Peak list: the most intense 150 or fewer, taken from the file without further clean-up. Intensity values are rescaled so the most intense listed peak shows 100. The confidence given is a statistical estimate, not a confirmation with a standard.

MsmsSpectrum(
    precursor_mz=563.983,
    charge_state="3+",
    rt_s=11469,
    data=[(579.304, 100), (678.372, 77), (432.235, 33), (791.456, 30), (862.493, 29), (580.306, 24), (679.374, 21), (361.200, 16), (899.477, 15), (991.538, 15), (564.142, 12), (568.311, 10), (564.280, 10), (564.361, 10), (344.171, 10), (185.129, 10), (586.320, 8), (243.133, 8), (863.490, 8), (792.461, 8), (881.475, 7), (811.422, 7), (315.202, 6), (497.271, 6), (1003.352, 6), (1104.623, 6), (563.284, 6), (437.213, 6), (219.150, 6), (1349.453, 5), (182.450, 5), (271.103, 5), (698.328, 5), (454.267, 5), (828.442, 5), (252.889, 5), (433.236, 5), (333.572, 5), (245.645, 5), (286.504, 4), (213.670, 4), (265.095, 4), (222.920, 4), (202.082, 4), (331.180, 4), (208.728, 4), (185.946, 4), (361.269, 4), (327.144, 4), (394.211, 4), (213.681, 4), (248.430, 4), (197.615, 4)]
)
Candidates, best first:
- LASNSLLEALVFAWR: 99%
PTMs: none | Chemical formula: C79H124N20O21 | Theoretical neutral mass: 1688.9250 Da | Share of listed intensity explained: 75% | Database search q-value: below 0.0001 | Observed mass: 1688.927 Da | Order not fixed by the main ion series: L1-A2, S3-L6, W14-R15
Ion assignments:
361.200	y2+
432.235	y3+
579.304	y4+
678.372	y5+
791.456	y6+
862.493	y7+
991.538	y8+
1104.623	y9+
185.129	b2+
586.320	b6+
828.442	b8+
899.477	b9+
344.171	y2-NH3+
331.180	y5-NH3++
568.311	b6-H2O+
811.422	b8-NH3+
881.475	b9-H2O+
202.082	SN internal
243.133	LE internal
433.236	y3+ 13C
580.306	y4+ 13C
679.374	y5+ 13C
792.461	y6+ 13C
863.490	y7+ 13C

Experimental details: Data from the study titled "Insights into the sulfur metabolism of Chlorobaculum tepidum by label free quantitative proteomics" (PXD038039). The biological material was derived from Chlorobaculum tepidum TLS. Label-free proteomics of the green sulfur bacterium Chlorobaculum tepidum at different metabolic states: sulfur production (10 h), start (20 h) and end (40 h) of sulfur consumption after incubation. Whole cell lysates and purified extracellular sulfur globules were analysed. Experimental condition: material: whole cell lysate; time: 40 hours post incubation. The protein sample was treated with trypsin for digestion. Which fragmentation method? HCD.